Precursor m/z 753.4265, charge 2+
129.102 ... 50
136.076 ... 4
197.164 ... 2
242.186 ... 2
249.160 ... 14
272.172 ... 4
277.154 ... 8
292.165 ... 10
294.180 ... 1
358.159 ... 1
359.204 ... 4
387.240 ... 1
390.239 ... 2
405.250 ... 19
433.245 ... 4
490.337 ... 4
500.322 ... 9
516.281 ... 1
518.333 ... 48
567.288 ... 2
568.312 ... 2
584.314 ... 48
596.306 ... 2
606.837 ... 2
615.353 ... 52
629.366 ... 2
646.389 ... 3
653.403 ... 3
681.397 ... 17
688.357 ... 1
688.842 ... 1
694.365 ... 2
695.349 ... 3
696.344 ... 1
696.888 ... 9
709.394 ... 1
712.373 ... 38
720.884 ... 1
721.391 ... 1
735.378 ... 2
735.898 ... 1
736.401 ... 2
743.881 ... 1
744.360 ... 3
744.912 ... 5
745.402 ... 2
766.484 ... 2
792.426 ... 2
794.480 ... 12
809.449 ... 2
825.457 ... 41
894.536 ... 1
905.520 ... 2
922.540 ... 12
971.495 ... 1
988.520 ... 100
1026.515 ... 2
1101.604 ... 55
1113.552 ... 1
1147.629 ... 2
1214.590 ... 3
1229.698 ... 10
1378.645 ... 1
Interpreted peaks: 272.172 y2, 359.204 y3, 584.314 y5, 712.373 y6, 825.457 y7, 988.520 y8, 1101.604 y9, 1229.698 y10, 615.353 y10++, 696.888 y11++, 277.154 b2, 405.250 b3, 518.333 b4, 681.397 b5, 794.480 b6, 922.540 b7, 567.288 y5-NH3, 694.365 y6-H2O, 695.349 y6-NH3, 971.495 y8-NH3, 606.837 y10-NH3++, 387.240 b3-H2O, 500.322 b4-H2O, 905.520 b7-NH3, 249.160 a2, 490.337 a4, 653.403 a5, 766.484 a6, 744.912 prec-NH3++, 242.186 int(KI), 292.165 int(YK), 390.239 int(IYI), 568.312 int(YKIY), 136.076 imm Y
Best candidate: LYKIYIQPQSPR 99%
Monoisotopic mass: 1504.8402 Da; Precursor error: -1.2 ppm; Matched intensity: 85%; Observed mass: 1504.838 Da; Residues the ladder does not order: P8-Q9, P11-R12

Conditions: Experimental condition: run type: standard. Which fragmentation method? HCD. Origin: chemical peptide synthesis.